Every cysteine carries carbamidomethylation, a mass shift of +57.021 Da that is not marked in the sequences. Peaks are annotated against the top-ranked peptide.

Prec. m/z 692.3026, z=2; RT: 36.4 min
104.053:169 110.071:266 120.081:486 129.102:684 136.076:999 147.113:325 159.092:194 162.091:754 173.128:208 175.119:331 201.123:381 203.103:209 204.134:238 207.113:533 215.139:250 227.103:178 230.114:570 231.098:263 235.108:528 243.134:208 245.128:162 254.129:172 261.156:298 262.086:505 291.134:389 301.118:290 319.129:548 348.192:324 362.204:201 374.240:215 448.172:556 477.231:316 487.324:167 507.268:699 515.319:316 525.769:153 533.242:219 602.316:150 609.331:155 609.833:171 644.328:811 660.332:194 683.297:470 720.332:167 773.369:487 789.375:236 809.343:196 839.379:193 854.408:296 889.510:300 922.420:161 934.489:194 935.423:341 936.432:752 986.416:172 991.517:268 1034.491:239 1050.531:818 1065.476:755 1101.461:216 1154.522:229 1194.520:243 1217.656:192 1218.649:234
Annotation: 175.119 is y1, 507.268 is y4, 644.328 is y5, 773.369 is y6, 936.432 is y7, 1065.476 is y8, 533.242 is y8²⁺, 1194.520 is y9, 319.129 is b2, 448.172 is b3, 301.118 is b2-H2O, 162.091 is a1, 291.134 is a2, 683.297 is precursor-H2O²⁺, 110.071 is H immonium, 120.081 is F immonium, 136.076 is Y immonium
Rank 1: (ac)-FEEYEHGFQR
Posterior probability: 75%
Other candidates: nothing close

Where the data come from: Derived from Prevotella intermedia ATCC 25611 = DSM 20706. Conditions of this sample: strain: ATCC 25611. Digestion protease: trypsin. Source instrument: Orbitrap Fusion Lumos.